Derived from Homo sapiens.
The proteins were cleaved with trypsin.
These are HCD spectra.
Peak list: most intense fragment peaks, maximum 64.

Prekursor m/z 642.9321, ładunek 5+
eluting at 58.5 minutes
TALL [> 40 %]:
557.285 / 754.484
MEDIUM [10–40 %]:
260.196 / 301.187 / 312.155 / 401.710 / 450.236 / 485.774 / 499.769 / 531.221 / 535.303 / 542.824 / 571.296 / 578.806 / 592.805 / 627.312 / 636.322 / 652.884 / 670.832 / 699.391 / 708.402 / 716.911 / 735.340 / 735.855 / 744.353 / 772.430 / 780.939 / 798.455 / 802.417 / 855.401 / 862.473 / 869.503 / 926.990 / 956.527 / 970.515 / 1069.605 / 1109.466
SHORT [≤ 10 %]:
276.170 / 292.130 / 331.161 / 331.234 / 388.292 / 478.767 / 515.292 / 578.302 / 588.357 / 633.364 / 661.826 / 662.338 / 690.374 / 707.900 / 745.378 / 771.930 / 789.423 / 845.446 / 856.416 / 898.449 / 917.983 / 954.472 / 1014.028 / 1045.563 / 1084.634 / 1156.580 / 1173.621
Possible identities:
* SKRQTSGGPVDASSEYQQELERELFKLK (99%)
Molecular formula: C138H224N40O48
Calculated monoisotopic mass: 3209.6317 Da
Share of listed intensity explained: 58%
Protein: ATP synthase peripheral stalk subunit F6, mitochondrial (ATP5PF, P18859)
Position in protein: 52-79
Observed mass: 3209.624 Da
Order not fixed by the main ion series: S1-G8, L20-F25, L27-K28
What each peak is: 260.20: y2, 388.29: y3, 588.36: y9^2, 652.88: y10^2, 716.91: y11^2, 780.94: y12^2, 862.47: y13^2, 926.99: y14^2, 970.52: y15^2, 1014.03: y16^2, 1156.58: y19^2, 802.42: b8, 401.71: b8^2, 450.24: b9^2, 499.77: b10^2, 557.29: b11^2, 592.81: b12^2, 636.32: b13^2, 744.35: b15^2, 707.90: y11-H2O^2, 708.40: y11-NH3^2, 771.93: y12-H2O^2, 772.43: y12-NH3^2, 917.98: y14-H2O^2, 627.31: b13-H2O^2, 670.83: b14-H2O^2, 735.34: b15-H2O^2, 735.86: b15-NH3^2, 276.17: int(FK), 292.13: int(YQ), 312.16: int(PVD)